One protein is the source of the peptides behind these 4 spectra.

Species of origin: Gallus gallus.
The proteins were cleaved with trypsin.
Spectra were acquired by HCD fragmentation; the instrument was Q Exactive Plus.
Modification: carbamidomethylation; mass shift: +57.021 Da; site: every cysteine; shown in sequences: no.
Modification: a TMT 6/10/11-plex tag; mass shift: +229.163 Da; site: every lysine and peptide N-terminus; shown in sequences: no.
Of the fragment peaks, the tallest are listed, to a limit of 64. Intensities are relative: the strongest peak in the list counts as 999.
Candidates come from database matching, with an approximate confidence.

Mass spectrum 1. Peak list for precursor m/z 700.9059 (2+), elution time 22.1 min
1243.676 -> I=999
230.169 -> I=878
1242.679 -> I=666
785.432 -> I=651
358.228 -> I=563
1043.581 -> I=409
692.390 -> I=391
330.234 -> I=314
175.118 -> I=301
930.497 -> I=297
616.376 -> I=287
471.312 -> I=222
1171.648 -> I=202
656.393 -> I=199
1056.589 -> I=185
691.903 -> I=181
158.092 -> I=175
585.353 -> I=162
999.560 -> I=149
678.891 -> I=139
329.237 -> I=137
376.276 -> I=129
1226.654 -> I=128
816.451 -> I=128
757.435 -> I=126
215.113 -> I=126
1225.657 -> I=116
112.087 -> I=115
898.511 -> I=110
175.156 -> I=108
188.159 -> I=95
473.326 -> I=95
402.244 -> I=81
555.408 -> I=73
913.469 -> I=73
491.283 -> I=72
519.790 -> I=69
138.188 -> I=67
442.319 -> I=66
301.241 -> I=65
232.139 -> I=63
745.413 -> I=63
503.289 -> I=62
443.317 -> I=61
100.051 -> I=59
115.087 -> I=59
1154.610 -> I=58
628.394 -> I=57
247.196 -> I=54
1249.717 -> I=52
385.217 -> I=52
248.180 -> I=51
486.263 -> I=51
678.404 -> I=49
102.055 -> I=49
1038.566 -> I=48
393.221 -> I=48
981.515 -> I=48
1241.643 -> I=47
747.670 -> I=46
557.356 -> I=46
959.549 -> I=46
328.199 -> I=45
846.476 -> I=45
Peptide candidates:
  QLNAELTGLGR | 0.99
Marked peaks:
mz,ion
102.055,immonium E
112.087,immonium R-NH3
158.092,y1-NH3+
175.118,y1+
215.113,y2-NH3+
230.169,whole tag
232.139,y2+
328.199,y3-NH3+
330.234,a1+
358.228,b1+
385.217,y4-NH3+
402.244,y4+
443.317,a2+
471.312,b2+
486.263,y5-NH3+
503.289,y5+
557.356,a3+
585.353,b3+
616.376,y6+
628.394,a4+
656.393,b4+
691.903,prec-H2O++
692.390,prec-NH3++
745.413,y7+
757.435,a5+
785.432,b5+
816.451,y8+
898.511,b6+
913.469,y9-NH3+
930.497,y9+
999.560,b7+
1038.566,b8-H2O+
1043.581,y10+
1056.589,b8+

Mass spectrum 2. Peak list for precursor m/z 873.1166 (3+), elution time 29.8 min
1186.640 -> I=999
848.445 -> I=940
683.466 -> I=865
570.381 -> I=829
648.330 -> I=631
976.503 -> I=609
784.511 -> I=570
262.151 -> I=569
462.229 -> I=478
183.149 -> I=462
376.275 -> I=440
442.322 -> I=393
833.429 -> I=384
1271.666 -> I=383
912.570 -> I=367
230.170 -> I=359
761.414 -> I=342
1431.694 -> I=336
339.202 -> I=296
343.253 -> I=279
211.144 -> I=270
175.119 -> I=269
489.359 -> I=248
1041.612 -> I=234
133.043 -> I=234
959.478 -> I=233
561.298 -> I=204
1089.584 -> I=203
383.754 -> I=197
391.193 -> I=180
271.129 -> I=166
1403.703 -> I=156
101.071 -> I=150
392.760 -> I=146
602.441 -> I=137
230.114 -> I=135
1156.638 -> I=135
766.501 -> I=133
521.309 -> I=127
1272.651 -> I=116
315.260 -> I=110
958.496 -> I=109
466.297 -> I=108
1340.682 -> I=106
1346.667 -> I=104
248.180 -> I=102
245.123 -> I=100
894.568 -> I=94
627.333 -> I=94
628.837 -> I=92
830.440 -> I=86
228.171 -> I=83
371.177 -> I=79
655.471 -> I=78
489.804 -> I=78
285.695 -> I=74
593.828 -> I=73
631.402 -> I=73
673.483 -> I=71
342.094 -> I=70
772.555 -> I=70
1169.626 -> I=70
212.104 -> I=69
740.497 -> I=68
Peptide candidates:
  IVQLTQEDDCPLQSLSVAESR | 0.99
Marked peaks:
mz,ion
101.071,immonium Q
133.043,immonium C(cam)
175.119,y1+
183.149,int PL-CO
211.144,int PL
212.104,int TQ-H2O
230.114,int TQ
230.170,whole tag
245.123,y2-NH3+
262.151,y2+
315.260,a1+
339.202,int PLQ
343.253,b1+
371.177,int CPL
391.193,y3+
442.322,b2+
462.229,y4+
561.298,y5+
570.381,b3+
593.828,y11++
648.330,y6+
655.471,a4+
683.466,b4+
761.414,y7+
766.501,b5-H2O+
784.511,b5+
830.440,y8-H2O+
848.445,y8+
894.568,b6-H2O+
912.570,b6+
958.496,y9-H2O+
959.478,y9-NH3+
976.503,y9+
1041.612,b7+
1089.584,y10+
1156.638,b8+
1186.640,y11+
1271.666,b9+
1346.667,y12+
1403.703,a10+
1431.694,b10+

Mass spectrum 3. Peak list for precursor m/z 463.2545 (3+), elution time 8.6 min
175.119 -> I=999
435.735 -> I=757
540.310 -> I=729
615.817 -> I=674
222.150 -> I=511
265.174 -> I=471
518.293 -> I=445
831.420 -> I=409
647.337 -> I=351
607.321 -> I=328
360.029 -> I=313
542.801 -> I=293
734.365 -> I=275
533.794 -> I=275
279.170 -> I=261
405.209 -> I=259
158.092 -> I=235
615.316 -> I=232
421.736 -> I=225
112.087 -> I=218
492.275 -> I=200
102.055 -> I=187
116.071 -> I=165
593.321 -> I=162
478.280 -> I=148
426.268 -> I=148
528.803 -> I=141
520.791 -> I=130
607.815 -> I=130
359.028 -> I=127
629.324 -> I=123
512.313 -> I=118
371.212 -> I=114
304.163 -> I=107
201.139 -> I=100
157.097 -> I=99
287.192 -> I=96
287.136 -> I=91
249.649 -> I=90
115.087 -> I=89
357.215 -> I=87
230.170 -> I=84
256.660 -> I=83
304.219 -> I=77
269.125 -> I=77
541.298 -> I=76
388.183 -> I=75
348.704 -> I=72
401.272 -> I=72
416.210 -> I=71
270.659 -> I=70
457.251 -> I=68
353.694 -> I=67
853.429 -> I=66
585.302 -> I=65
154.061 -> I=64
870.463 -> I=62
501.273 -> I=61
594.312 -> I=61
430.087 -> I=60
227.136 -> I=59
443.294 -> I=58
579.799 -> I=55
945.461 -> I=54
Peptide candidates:
  GRNPSELTER | 0.99
Marked peaks:
mz,ion
102.055,immonium E
112.087,immonium R-NH3
158.092,y1-NH3+
175.119,y1+
222.150,b2++
230.170,whole tag
270.659,b3-NH3++
279.170,b3++
287.136,y2-NH3+
287.192,b1+
304.163,y2+
371.212,b5++
388.183,y3-NH3+
405.209,y3+
416.210,y7++
426.268,b2-NH3+
435.735,b6++
443.294,b2+
457.251,prec-H2O+++
492.275,b7++
501.273,y4-NH3+
518.293,y4+
533.794,b8-H2O++
540.310,b3-NH3+
542.801,b8++
607.321,b9++
629.324,y5-H2O+
647.337,y5+
734.365,y6+
831.420,y7+
853.429,b6-NH3+
870.463,b6+
945.461,y8+

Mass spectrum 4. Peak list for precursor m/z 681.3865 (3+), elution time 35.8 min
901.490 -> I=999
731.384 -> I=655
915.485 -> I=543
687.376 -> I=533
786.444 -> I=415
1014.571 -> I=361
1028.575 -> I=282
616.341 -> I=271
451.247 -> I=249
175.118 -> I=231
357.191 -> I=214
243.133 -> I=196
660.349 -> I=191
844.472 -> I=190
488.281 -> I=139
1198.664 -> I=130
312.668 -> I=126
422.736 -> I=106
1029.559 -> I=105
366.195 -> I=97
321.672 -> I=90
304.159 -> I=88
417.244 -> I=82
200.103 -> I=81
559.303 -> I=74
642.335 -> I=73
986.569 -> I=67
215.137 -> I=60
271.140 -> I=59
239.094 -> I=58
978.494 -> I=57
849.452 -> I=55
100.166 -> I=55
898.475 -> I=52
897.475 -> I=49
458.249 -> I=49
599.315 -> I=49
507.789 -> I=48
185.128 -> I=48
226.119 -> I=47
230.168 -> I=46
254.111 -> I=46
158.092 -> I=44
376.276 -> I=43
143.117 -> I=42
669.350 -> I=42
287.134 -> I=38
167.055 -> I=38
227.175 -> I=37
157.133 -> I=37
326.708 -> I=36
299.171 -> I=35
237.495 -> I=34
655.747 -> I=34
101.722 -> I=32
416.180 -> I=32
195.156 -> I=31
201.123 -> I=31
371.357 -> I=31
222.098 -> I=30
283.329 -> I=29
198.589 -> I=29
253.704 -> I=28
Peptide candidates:
  NNTTALGLLEVAQALER | 0.99
Marked peaks:
mz,ion
157.133,int AL-CO
158.092,y1-NH3+
175.118,y1+
185.128,int AL
200.103,int AQ
215.137,int LE-CO
227.175,int LL
230.168,whole tag
243.133,int LE
271.140,int AQA
287.134,y2-NH3+
299.171,int VAQ
304.159,y2+
417.244,y3+
458.249,b2+
488.281,y4+
559.303,b3+
599.315,y5-NH3+
616.341,y5+
642.335,b4-H2O+
660.349,b4+
687.376,y6+
731.384,b5+
786.444,y7+
844.472,b6+
897.475,y8-H2O+
898.475,y8-H2O+ iso1
901.490,b7+
915.485,y8+
1014.571,b8+
1028.575,y9+
1198.664,y11+

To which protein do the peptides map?
Capping protein regulator and myosin 1 linker 2 (RLTPR, A0A8V0ZPC8).

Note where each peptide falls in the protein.
IVQLTQEDDCPLQSLSVAESR (535-555), NNTTALGLLEVAQALER (609-625), GRNPSELTER (882-891), QLNAELTGLGR (1250-1260).

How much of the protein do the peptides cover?
59 of 1435 amino acid residues (4%).